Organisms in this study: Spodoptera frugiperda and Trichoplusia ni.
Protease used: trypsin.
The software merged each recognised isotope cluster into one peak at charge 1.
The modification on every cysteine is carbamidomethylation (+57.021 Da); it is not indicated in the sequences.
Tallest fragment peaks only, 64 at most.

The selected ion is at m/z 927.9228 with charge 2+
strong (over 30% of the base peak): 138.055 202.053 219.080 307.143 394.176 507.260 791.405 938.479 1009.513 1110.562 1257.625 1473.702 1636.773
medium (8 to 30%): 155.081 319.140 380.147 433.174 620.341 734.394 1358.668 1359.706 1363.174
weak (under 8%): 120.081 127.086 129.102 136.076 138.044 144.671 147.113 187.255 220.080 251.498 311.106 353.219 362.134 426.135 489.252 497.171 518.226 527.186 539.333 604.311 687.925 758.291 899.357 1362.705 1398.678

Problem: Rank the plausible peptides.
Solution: AM(+15.99)YDTFTAFGNILSCK 0.99

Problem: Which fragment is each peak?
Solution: [(1110.56, "y10"), (938.48, "y8"), (219.08, "b2"), (1009.51, "y9"), (791.41, "y7"), (394.18, "y3"), (507.26, "y4"), (1257.63, "y11"), (1636.77, "y14"), (1473.70, "y13"), (307.14, "y2"), (1358.67, "y12"), (155.08, "b2-CH4SO"), (380.15, "YDT internal"), (319.14, "FGN internal"), (433.17, "b4-CH4SO"), (734.39, "y6"), (620.34, "y5"), (497.17, "b4"), (426.14, "M(+15.99)YD internal"), (147.11, "y1"), (136.08, "immonium Y"), (129.10, "y1-H2O"), (311.11, "M(+15.99)Y internal"), (362.13, "YDT-H2O internal"), (899.36, "b8-H2O"), (489.25, "y4-H2O"), (120.08, "immonium F")]

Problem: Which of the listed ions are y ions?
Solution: y1, y2, y3, y4, y5, y6, y7, y8, y9, y10, y11, y12, y13 and y14.

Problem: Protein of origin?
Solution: Polyadenylate-binding protein (LOC113496349, A0A7E5VT50, Trichoplusia ni), residues 114 to 129.

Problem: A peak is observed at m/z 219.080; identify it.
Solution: m/z 219.080 is b2: the first 2 residues (AM), charge 1+.

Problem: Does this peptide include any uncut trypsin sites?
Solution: None were missed.